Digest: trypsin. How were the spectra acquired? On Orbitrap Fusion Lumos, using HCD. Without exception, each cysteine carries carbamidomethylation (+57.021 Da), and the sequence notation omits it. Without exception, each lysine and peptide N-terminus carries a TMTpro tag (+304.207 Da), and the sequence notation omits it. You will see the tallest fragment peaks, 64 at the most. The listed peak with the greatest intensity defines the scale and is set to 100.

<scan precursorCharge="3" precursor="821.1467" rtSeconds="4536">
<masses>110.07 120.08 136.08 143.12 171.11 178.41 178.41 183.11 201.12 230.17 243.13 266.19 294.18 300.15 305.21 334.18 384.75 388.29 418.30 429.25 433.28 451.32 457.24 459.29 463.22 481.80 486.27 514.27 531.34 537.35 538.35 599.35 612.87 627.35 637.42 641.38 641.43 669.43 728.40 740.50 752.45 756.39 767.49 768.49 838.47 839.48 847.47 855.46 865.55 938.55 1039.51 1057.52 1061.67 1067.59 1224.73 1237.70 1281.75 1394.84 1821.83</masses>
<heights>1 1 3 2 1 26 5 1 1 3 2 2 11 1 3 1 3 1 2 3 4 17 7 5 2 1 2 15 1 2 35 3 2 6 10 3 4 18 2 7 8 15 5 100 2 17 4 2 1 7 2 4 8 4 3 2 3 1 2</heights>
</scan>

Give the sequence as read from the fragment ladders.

For precursor m/z 821.1467 and charge 3+: neutral mass 2460.418 Da.

y series, C-terminal residue first, counted from water plus a proton (19.018):
y1 451.32: +432.30 = K(+304.21)
y2 538.35: +87.03 = S
y3 637.42: +99.07 = V
y4 752.45: +115.03 = D
y5 839.48: +87.03 = S
y6 938.55: +99.07 = V
y7 1067.59: +129.04 = E
y9 1237.70: +170.11 = a gap consistent with A + V, or G + L/I
The whole peptide (MH+) lies 1223.73 above the last y ion, matching an unresolved gap

b-ion ladder, read starting at the N-terminus, from a single proton (1.007):
b2 459.29: +458.28 = a gap consistent with G + P, after taking off the terminal +304.21
b4 669.43: +210.14 = a gap consistent with L/I + P
b5 768.49: +99.06 = V
b6 865.55: +97.06 = P
b8 1061.67: +196.12 = a gap consistent with P + V
b9 1224.73: +163.06 = Y
b10 1281.75: +57.02 = G
b11 1394.84: +113.09 = L/I

Partial sequence: <458.28><210.14>VP<196.12>YGLEVSDVSK. Each L may be isoleucine.

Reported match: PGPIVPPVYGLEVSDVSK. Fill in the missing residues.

The gap of 458.28 is [+304.2071]-PG, calculated 458.281.
The gap of 210.14 is PI, calculated 210.137.
The gap of 196.12 is PV, calculated 196.121.
Calculated mass 2460.413 Da; observed 2460.418 Da.

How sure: very high, 99%
Peak labels: b5 = 768.49, y2 = 538.35, b4 = 669.43, y5 = 839.48, y1 = 451.32, int(PPVYG) = 514.27, int(VPP) = 294.18, y3 = 637.42, y4 = 752.45, b8 = 1061.67, a5 = 740.50, y6 = 938.55, int(PPVY) = 457.24, int(PPVYGL) = 627.35, b2 = 459.29, a4 = 641.43, y13^2+ = 847.47, y7 = 1067.59, b10 = 1281.75, imm Y = 136.08, b9 = 1224.73, cleaved tag = 305.21, int(YGLE) = 463.22, int(GL-CO) = 143.12, int(LE) = 243.13, y9 = 1237.70, b6 = 865.55, b11 = 1394.84, int(YGL) = 334.18, int(GLE) = 300.15, int(GL) = 171.11